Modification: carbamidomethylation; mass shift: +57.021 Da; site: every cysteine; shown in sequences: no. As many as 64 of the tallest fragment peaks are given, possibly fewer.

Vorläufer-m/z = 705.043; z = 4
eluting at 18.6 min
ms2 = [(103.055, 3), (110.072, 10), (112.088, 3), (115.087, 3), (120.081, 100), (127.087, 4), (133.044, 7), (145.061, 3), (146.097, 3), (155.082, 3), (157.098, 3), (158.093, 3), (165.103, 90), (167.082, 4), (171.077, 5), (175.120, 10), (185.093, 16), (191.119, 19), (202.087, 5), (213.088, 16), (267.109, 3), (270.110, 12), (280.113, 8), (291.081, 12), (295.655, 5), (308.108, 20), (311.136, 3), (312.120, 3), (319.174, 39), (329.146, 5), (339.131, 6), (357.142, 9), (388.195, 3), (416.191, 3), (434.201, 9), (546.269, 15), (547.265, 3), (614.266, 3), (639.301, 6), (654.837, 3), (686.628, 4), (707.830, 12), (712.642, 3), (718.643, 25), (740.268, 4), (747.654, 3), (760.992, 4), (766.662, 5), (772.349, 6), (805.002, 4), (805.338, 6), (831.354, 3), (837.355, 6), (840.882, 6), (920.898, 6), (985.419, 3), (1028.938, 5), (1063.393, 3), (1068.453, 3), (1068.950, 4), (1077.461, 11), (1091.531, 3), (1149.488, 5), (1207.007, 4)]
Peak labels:
110.07	imm H
112.09	imm R-NH3
120.08	imm F
133.04	imm C(cam)
145.06	int. GS
157.10	int. SP-CO
158.09	y1-NH3
167.08	int. SP-H2O
175.12	y1
185.09	int. SP
213.09	int. PD
267.11	int. HE
270.11	int. PDG
280.11	a2
295.66	y5^2+
308.11	b2
319.17	y3
329.15	int. GSPS
357.14	int. PDGS
416.19	y4-H2O
434.20	y4
546.27	y9^2+
614.27	y15^3+
639.30	y11^2+
707.83	y12^2+
718.64	y18^3+
740.27	int. PSECHE
747.65	y19^3+
766.66	y20^3+
772.35	y13^2+
805.00	y21^3+
805.34	y21^3+ isotope
837.36	y22^3+
840.88	y14^2+
920.90	y15^2+
985.42	y16^2+
1028.94	y17^2+
1068.45	y18-H2O^2+
1068.95	y18-NH3^2+
1077.46	y18^2+
1091.53	y9
1149.49	y20^2+
1207.01	y21^2+
ID: FCPDGSPSECHEHADCVLERDGSR
Confidence in the match: almost certain, 99%
Alternative assignments: none in contention
Modified residues: only the fixed ones
Calculated mass: 2816.1337 Da
Share of listed intensity explained: 70%
Bond coverage: 17 of 23
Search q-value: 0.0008
Protein: Cartilage oligomeric matrix protein (COMP, P49747)

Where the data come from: Sample source (organism): Homo sapiens. Recorded for this sample: material: articular cartilage; extract: superficial zone. The protease used was trypsin. Measured on Q Exactive.